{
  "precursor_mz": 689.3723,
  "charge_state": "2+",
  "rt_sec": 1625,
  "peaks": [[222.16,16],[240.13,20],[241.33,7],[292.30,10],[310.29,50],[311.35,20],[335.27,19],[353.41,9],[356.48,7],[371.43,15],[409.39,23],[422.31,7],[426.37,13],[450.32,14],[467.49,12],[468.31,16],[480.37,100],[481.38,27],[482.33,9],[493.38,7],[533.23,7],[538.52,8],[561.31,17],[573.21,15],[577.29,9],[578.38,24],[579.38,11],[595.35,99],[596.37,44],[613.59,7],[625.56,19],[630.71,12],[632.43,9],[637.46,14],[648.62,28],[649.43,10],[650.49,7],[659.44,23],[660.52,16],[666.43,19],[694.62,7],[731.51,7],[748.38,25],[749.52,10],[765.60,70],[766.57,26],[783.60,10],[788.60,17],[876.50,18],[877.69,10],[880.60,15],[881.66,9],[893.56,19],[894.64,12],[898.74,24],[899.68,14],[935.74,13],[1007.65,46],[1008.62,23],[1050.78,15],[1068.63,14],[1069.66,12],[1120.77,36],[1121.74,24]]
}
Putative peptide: EKLNQVAN(+0.98)AVYK
Confidence: almost certain
Formula: C61H100N16O20
Calculated mass: 1376.7300 Da
Bond coverage: 9 of 11
Precursor neutral mass: 1376.730 Da
Residues whose order the peaks leave open: E1-K2, Y11-K12
Assigned peaks: 310.29 y2, 409.39 y3, 480.37 y4, 595.35 y5, 666.43 y6, 765.60 y7, 893.56 y8, 1007.65 y9, 1120.77 y10, 371.43 b3, 613.59 b5, 783.60 b7, 1068.63 b10, 292.30 y2-H2O, 578.38 y5-NH3, 353.41 b3-H2O, 468.31 b4-NH3, 694.62 b6-H2O, 880.60 b8-H2O, 481.38 y4 isotope, 579.38 y5-NH3 isotope, 596.37 y5 isotope, 881.66 b8-H2O isotope, 894.64 y8 isotope, 1008.62 y9 isotope, 1121.74 y10 isotope

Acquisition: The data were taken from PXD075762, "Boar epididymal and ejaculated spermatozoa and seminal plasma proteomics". Source species: Sus scrofa domesticus. The protein sample was treated with trypsin for digestion. For these measurements the instrument was LTQ Orbitrap Velos and fragmentation was done by CID. MS2 resolution: low (0.5 m/z tolerance).